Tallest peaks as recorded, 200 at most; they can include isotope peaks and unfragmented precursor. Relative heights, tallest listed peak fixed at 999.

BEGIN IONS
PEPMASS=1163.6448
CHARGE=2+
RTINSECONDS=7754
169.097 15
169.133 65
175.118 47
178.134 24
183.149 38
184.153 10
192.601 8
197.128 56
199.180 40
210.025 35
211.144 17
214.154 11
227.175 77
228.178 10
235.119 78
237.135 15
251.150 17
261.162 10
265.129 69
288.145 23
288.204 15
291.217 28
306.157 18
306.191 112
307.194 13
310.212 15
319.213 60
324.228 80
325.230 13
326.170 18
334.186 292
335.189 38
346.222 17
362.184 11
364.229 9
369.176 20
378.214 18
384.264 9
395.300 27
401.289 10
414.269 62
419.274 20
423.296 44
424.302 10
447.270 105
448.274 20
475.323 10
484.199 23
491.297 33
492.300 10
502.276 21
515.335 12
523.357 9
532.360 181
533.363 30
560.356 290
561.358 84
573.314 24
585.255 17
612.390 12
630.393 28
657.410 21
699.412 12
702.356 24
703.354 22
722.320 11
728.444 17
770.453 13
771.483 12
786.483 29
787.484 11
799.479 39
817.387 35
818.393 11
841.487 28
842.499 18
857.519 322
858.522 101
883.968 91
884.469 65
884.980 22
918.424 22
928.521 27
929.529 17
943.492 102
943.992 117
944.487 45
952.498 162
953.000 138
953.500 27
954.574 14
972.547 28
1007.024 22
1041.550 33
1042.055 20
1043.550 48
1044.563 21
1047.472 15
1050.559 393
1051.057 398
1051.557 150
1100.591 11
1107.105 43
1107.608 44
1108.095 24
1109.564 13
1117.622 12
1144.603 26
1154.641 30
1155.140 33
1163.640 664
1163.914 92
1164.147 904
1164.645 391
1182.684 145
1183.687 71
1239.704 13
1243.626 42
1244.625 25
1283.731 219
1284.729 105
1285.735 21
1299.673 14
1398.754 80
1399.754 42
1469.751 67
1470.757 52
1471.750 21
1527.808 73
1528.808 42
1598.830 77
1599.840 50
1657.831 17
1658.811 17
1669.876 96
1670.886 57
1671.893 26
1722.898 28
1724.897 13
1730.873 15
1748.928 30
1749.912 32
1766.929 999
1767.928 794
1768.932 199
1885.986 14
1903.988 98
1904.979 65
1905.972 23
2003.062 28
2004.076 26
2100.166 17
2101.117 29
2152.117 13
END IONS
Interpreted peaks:
175.118: y1+ +R
288.204: y2+ +L
401.289: y3+ +L
630.393: y5+ +TQ
786.483: y7+ +GV
857.519: y8+ +A
972.547: y9+ +D
1182.684: y11+ +PI
1283.731: y12+ +T
1398.754: y13+ +D
1527.808: y14+ +E
1598.830: y15+ +A
1669.876: y16+ +A
1766.929: y17+ +P
883.968: y17++
1903.988: y18+ +H
952.498: y18++
2003.062: y19+ +V
1050.559: y20++ +P
1107.105: y21++ +L
227.175: b2+ +IL
324.228: b3+ +P
423.296: b4+ +V
560.356: b5+ +H
657.410: b6+ +P
728.444: b7+ +A
799.479: b8+ +A
928.521: b9+ +E
1043.550: b10+ +D
1144.603: b11+ +T
1469.751: b14+ +PID
384.264: y3-NH3+
612.390: y5-H2O+
1748.928: y17-H2O+
1885.986: y18-H2O+
943.492: y18-H2O++
1041.550: y20-H2O++
199.180: a2+
395.300: a4+
532.360: a5+
771.483: a8+
1154.641: parent-H2O++
1163.640: parent++
169.097: PA internal
169.133: PV-CO internal
183.149: LP-CO internal
197.128: PV internal
211.144: LP internal
235.119: HP internal
237.135: VH internal
306.157: HPA internal
310.212: LPV internal
326.170: PID internal
334.186: PVH internal
369.176: PAAE internal
447.270: LPVH internal
502.276: PVHPA internal
573.314: PVHPAA internal
585.255: PAAEDT internal
184.153: LP-CO internal isotope
228.178: b2+ isotope
325.230: b3+ isotope
335.189: PVH internal isotope
424.302: b4+ isotope
448.274: LPVH internal isotope
533.363: a5+ isotope
561.358: b5+ isotope
787.484: y7+ isotope
858.522: y8+ isotope
884.469: y17++ isotope
929.529: b9+ isotope
943.992: y18-H2O++ isotope
944.487: y18-H2O++ 2nd isotope
953.000: y18++ isotope
953.500: y18++ 2nd isotope
1042.055: y20-H2O++ isotope
1051.057: y20++ isotope
1051.557: y20++ 2nd isotope
1107.608: y21++ isotope
1155.140: parent-H2O++ isotope
1164.147: parent++ isotope
1164.645: parent++ 2nd isotope
1183.687: y11+ isotope
1284.729: y12+ isotope
1285.735: y12+ 2nd isotope
1399.754: y13+ isotope
1470.757: b14+ isotope
1471.750: b14+ 2nd isotope
1528.808: y14+ isotope
1599.840: y15+ isotope
1670.886: y16+ isotope
1671.893: y16+ 2nd isotope
1767.928: y17+ isotope
1768.932: y17+ 2nd isotope
1904.979: y18+ isotope
1905.972: y18+ 2nd isotope
2004.076: y19+ isotope
Suggested sequence: ILPVHPAAEDTPIDAGVTQLLR
Reliability: almost certain
Elemental formula: C104H172N28O32 | Theoretical neutral mass: 2325.2692 Da | Intensity explained: 88% | Backbone bonds with an ion: 18 of 21 | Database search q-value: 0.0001

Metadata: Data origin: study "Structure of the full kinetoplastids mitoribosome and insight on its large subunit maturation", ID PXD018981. Organisms in this study: Leishmania tarentolae and Trypanosoma cruzi cruzi. The peptides come from proteins digested with trypsin. MS instrument: Q Exactive.